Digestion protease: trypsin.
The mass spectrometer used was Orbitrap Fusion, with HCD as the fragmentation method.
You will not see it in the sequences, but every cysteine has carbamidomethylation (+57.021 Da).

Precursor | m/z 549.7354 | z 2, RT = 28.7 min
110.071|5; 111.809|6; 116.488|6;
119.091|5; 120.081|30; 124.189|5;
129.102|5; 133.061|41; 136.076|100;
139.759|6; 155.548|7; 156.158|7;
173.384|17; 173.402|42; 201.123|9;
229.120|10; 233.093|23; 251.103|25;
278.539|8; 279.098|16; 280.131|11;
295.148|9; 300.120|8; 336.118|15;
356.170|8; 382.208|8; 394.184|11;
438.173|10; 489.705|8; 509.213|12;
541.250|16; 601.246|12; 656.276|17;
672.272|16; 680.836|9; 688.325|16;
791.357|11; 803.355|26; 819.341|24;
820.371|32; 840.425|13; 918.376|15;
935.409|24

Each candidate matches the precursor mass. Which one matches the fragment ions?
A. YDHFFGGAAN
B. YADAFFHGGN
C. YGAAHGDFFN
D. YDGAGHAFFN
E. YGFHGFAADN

Pick D, YDGAGHAFFN. Matched b and y ion counts: 4 for A, 2 for B, 5 for C, 7 for D and 2 for E.

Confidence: very high
Identified fragments: 136.08 (Imm-Y); 133.06 (y1); 820.37 (y8); 120.08 (Imm-F); 251.10 (a2); 819.34 (b8); 279.10 (b2); 672.27 (b7); 336.12 (b3); 918.38 (y9-17); 280.13 (y2); 356.17 (internal-HAF); 110.07 (Imm-H)